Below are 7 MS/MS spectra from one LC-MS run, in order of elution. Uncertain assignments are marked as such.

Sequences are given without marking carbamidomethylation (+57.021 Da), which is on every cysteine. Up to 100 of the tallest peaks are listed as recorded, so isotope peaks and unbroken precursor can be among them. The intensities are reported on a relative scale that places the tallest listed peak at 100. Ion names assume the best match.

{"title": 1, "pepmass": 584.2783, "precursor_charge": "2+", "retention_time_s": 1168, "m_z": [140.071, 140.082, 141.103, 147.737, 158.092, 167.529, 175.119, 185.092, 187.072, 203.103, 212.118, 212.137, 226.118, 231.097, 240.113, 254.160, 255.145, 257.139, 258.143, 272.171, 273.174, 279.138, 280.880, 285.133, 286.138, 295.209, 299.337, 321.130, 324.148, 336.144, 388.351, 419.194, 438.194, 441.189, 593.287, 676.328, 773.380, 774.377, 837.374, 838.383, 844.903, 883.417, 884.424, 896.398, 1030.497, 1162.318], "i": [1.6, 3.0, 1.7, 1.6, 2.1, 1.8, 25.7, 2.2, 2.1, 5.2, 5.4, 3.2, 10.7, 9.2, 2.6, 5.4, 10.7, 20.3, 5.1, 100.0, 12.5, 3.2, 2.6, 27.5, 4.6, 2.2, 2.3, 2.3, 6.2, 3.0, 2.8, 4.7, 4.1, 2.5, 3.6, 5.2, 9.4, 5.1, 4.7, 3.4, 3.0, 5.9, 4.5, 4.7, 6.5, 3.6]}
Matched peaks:
y1-17 158.092
y1 175.119
SP internal 185.092
PQ internal 226.118
y2-18 254.160
y2-17 255.145
a2 257.139
a2+i 258.143
y2 272.171
y2+i 273.174
b2 285.133
b2+i 286.138
FSSP internal 419.194
b4-18 441.189
y8 883.417
y8+i 884.424
b8 896.398
y9 1030.497
Top candidate: HFSSPQPDPR (high, 90%)

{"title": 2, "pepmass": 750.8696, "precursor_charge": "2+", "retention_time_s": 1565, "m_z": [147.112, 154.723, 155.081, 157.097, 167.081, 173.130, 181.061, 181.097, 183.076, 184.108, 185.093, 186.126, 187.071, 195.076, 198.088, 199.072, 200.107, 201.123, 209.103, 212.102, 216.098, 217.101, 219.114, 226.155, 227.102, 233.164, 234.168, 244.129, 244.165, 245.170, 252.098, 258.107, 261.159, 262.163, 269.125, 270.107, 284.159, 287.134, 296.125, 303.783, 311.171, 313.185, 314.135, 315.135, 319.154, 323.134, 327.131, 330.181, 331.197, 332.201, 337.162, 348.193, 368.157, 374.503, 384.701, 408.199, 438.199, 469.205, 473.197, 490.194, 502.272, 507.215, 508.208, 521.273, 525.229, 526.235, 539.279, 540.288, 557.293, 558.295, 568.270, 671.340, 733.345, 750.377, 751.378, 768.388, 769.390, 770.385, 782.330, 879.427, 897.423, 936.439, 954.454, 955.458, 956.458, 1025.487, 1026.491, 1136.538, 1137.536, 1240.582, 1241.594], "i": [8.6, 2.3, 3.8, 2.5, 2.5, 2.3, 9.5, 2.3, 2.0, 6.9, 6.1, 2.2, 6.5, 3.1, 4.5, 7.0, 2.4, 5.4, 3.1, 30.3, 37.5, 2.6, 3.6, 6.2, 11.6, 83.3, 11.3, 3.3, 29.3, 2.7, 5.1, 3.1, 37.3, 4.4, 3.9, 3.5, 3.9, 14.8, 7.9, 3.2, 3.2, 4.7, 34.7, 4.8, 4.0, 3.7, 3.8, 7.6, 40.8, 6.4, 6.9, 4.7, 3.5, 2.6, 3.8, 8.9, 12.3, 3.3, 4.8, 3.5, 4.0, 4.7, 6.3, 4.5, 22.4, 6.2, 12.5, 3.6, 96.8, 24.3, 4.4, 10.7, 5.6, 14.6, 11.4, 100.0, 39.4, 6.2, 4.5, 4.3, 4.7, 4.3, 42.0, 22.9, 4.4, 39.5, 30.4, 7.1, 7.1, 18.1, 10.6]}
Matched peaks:
y1 147.112
SP-28 internal 157.097
SP-18 internal 167.081
LS-28 internal 173.130
PN-28 internal 184.108
SP internal 185.093
GE internal 187.071
SQ-18 internal 198.088
LS internal 201.123
PN internal 212.102
SQ internal 216.098
SQ internal+i 217.101
y2-18 226.155
EP internal 227.102
a2 233.164
a2+i 234.168
y2 244.165
y2+i 245.170
AGE internal 258.107
b2 261.159
b2+i 262.163
SQA-18 internal 269.125
SQA internal 287.134
PES-18 internal 296.125
y3-18 313.185
PES internal 314.135
PES internal+i 315.135
b3-18 330.181
y3 331.197
y3+i 332.201
b3 348.193
y7^2 384.701
EPNP internal 438.199
PNPES internal 525.229
PNPES internal+i 526.235
y5-18 539.279
y5-18+i 540.288
y5 557.293
y5+i 558.295
y11-18^2 568.270
y6 671.340
b7 733.345
y7 768.388
y7+i 769.390
y8-18 879.427
y8 897.423
y9-18 936.439
y9 954.454
y9+i 955.458
y9+2i 956.458
y10 1025.487
y10+i 1026.491
y12 1240.582
y12+i 1241.594
Top candidate: FLSQAGEPNPESPK (very high, 99%)

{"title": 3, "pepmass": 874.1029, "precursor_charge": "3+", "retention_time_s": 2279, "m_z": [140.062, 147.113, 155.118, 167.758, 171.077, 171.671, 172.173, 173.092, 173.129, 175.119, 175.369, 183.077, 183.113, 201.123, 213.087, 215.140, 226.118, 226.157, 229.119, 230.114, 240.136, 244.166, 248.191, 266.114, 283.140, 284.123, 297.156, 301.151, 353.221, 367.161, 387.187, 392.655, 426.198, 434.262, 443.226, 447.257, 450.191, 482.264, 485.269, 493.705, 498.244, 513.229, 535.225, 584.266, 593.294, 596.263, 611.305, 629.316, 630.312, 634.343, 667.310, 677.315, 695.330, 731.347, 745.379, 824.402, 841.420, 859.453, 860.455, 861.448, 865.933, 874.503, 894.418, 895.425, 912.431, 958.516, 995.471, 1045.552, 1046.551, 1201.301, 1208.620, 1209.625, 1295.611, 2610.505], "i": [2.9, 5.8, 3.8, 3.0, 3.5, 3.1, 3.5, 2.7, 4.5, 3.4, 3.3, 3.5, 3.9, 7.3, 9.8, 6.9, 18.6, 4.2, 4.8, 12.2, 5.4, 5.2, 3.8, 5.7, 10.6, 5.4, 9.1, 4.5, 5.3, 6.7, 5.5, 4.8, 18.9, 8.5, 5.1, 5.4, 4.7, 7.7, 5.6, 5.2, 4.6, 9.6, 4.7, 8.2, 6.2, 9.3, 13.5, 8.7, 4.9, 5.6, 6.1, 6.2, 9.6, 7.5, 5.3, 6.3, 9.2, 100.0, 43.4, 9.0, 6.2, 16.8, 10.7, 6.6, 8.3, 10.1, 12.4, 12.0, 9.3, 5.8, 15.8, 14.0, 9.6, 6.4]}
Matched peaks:
y1 147.113
AT internal 173.092
TV-28 internal 173.129
TV-18 internal 183.113
TV internal 201.123
PD internal 213.087
a2 215.140
PQ internal 226.118
TQ internal 230.114
ATQ-18 internal 283.140
PDA internal 284.123
PQA internal 297.156
ATQ internal 301.151
b3-18 353.221
KEE internal 387.187
PQAE internal 426.198
y4 434.262
b4-18 482.264
PDATQ internal 513.229
PDATQA internal 584.266
b5-18 611.305
b5 629.316
y6 634.343
y7-17 745.379
y8 859.453
y8+i 860.455
b8-18 894.418
b8-18+i 895.425
b8 912.431
y9 958.516
b9-18 995.471
y10 1045.552
y10+i 1046.551
y11 1208.620
y11+i 1209.625
b12-18 1295.611
Top candidate: ELKEEPDATQATVYSVPQAESTVK (high, 90%)

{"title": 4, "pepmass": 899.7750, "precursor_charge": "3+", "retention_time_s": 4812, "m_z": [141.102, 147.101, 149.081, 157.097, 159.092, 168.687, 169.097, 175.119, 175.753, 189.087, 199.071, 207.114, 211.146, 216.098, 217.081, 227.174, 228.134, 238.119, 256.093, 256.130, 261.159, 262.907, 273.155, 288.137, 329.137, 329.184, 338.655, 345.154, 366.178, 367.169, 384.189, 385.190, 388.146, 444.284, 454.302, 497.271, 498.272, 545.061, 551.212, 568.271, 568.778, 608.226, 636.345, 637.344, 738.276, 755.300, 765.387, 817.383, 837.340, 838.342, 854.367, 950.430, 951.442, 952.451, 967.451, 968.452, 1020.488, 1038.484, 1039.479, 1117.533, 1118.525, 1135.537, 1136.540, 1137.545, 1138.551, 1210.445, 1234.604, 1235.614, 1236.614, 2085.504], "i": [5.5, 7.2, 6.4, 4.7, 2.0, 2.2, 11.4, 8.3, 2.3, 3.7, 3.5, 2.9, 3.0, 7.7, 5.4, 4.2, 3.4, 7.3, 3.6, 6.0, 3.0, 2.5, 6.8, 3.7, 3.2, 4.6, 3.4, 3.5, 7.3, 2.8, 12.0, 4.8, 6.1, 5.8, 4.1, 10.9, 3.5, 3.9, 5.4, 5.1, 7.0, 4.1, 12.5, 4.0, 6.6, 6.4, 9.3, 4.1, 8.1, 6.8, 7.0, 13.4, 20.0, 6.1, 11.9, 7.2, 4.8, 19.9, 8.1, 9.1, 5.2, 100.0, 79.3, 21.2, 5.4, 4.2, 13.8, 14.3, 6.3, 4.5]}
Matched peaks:
PA-28 internal 141.102
GV internal 157.097
PA internal 169.097
y1 175.119
a2 189.087
b2-18 199.071
LP internal 211.146
SQ internal 216.098
b2 217.081
AGV internal 228.134
PAS-18 internal 238.119
b3-18 256.093
PAS internal 256.130
SQI internal 329.184
PASQ internal 384.189
PASQ internal+i 385.190
b4 388.146
PASQI internal 497.271
PASQI internal+i 498.272
b5 551.212
y11^2 568.271
b6 608.226
y6 636.345
y6+i 637.344
b7-17 738.276
b7 755.300
y7 765.387
b8-17 837.340
b8-17+i 838.342
b8 854.367
b9-17 950.430
y9 951.442
y9+i 952.451
b9 967.451
b9+i 968.452
y10 1038.484
y10+i 1039.479
b11-18 1117.533
b11 1135.537
b11+i 1136.540
b11+2i 1137.545
b11+3i 1138.551
y12 1234.604
y12+i 1235.614
y12+2i 1236.614
Top candidate: DTGNYGFVLPASQIVPSGEEAYAGVR (very high, 99%)

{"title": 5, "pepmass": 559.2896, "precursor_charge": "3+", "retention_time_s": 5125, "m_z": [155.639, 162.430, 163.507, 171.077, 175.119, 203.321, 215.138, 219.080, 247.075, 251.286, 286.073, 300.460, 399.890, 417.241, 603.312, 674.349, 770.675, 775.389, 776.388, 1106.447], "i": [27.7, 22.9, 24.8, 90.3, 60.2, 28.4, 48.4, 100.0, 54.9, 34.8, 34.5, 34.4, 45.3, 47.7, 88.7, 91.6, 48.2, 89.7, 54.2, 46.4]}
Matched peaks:
y1 175.119
LT internal 215.138
a2 219.080
b2 247.075
y3 417.241
y5 603.312
y6 674.349
y7 775.389
y7+i 776.388
Top candidate: DMIVSELLTAGEIER (high, 90%)

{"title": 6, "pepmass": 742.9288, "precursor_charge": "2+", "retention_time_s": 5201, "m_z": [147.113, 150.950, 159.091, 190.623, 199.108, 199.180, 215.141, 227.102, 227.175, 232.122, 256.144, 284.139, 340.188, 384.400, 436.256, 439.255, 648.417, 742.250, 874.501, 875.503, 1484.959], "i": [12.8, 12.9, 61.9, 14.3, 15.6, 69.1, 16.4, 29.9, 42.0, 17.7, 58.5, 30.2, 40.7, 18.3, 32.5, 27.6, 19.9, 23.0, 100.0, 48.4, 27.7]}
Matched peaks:
y1 147.113
imm. W 159.091
TP internal 199.108
a2 199.180
LT internal 215.141
PE internal 227.102
b2 227.175
PW-28 internal 256.144
PW internal 284.139
PEL internal 340.188
y4 436.256
PELV internal 439.255
y8 874.501
y8+i 875.503
Top candidate: LLTPWPELVAFAK (high, 90%)

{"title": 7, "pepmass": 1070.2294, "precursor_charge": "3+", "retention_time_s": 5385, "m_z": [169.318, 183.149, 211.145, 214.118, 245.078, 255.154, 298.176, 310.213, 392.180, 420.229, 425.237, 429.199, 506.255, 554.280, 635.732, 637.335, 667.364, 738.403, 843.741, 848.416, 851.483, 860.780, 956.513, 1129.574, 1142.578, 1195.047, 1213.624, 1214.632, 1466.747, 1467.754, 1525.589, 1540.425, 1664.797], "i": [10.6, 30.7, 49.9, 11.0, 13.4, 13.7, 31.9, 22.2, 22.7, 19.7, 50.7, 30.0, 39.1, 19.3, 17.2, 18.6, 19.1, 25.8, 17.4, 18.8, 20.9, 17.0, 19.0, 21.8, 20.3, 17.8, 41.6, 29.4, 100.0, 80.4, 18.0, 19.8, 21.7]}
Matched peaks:
b3 298.176
PLV internal 310.213
LYD internal 392.180
PLVD internal 425.237
DELA internal 429.199
y5 506.255
PLVDE internal 554.280
PLVDEL internal 667.364
y9 956.513
y11 1142.578
y12 1213.624
y12+i 1214.632
y15 1466.747
y15+i 1467.754
Top candidate: LSPLVDELALYDVVNTPGVAADLSHISSNAK (low, 60%)

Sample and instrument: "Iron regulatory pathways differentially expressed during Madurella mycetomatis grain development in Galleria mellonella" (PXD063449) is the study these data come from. This sample is of Madurella mycetomatis origin. Sample details: strain: MM55; material: mycelia; treatment: iron limitation; time: 7 days; medium: iron-deplete yeast nitrogen base with glucose and glutamine, pH 6.5; extract: SDS lysate, FASP tryptic digest. The protease used was trypsin. The measurements used Q Exactive as the mass spectrometer and HCD for fragmentation.